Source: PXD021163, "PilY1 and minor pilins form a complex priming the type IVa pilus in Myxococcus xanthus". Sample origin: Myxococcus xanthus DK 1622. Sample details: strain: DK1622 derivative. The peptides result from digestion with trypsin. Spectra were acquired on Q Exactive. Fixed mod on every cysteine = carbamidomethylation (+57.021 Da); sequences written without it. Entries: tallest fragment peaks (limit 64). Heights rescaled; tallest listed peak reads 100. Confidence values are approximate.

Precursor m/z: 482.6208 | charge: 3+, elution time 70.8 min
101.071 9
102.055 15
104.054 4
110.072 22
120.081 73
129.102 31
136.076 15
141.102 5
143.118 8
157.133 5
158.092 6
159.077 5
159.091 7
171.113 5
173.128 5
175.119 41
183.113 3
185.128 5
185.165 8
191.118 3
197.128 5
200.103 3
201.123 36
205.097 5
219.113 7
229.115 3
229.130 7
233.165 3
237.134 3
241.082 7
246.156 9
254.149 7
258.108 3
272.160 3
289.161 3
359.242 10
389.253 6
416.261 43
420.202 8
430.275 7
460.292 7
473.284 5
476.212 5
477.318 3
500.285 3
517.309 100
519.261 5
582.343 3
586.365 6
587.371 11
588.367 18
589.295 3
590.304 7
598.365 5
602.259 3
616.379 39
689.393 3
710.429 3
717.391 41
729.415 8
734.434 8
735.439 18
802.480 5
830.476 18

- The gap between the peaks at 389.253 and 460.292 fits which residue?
  Peak-to-peak difference 71.039; matches alanine (A), residue mass 71.037.

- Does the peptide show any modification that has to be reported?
  None.

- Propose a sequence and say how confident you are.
  KLFAQELVTGLAR
Confidence: confident
Other candidates: none found

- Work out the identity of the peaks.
  - y1, 175.119
- y2, 246.156
- y3, 359.242
- y4, 416.261
- y5, 517.309
- y6, 616.379
- b3, 389.253
- b4, 460.292
- b6, 717.391
- b7, 830.476
- y1-NH3, 158.092
- y2-NH3, 229.130
- y5-NH3, 500.285
- y6-H2O, 598.365
- a6, 689.393
- a7, 802.480
- internal GL-CO, 143.118
- internal LA-CO, 157.133
- internal TG, 159.077
- internal GL, 171.113
- internal VT-CO, 173.128
- internal VT-H2O, 183.113
- internal LA, 185.128
- internal FA-CO, 191.118
- internal AQ, 200.103
- internal VT, 201.123
- internal FA, 219.113
- internal TGL-H2O, 254.149
- internal QE, 258.108
- internal TGL, 272.160
- internal FAQE, 476.212
- Imm-Q, 101.071
- Imm-E, 102.055
- Imm-F, 120.081

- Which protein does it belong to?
  Carboxyl transferase domain protein (MXAN_3759, Q1D5Y2), residues 299 to 311.

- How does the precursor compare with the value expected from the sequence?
  The calculated m/z equals 482.6207; accordingly, the error equals +0.3 ppm.

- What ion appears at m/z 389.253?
  Ion b3 is the peak at m/z 389.253: the first 3 residues (KLF), charge 1+.